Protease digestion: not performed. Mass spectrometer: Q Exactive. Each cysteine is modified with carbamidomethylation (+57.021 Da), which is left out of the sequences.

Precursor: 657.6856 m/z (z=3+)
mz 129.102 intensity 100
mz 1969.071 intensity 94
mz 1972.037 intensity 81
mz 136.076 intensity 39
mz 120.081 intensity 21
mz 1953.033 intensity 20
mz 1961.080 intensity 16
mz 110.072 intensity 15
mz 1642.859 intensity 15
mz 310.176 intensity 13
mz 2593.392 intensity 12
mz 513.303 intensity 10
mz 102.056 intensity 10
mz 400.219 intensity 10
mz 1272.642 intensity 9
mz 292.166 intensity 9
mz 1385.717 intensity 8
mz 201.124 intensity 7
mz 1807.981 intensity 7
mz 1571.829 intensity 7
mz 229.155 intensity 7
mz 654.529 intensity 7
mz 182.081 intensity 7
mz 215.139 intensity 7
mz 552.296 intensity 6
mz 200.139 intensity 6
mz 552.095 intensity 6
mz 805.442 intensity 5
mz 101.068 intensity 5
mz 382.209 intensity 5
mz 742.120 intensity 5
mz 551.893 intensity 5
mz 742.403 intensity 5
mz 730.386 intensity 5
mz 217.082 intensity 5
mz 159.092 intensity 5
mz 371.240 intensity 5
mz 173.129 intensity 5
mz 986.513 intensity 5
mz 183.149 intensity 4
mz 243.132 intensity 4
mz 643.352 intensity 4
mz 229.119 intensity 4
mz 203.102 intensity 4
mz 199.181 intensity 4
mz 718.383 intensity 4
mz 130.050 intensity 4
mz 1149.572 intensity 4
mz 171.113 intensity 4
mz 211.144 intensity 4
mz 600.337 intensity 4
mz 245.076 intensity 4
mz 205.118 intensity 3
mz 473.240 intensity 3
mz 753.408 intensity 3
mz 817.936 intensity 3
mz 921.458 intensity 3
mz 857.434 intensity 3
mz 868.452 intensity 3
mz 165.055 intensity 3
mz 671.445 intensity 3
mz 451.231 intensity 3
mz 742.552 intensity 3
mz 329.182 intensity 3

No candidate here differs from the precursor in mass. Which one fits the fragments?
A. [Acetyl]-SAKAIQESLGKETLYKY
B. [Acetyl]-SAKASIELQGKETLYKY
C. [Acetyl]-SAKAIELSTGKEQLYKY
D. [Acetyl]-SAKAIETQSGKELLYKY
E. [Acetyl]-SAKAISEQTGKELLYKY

The answer is E.

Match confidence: 99%
Assignments:
102.056,a1
130.050,b1
136.076,imm Y
182.081,y1
292.166,y2-H2O
310.176,y2
329.182,b3
382.209,b4-H2O
400.219,b4
473.240,y3
513.303,b5
600.337,b6
857.434,b8
1272.642,b12
1385.717,b13
1571.829,y13
1642.859,y14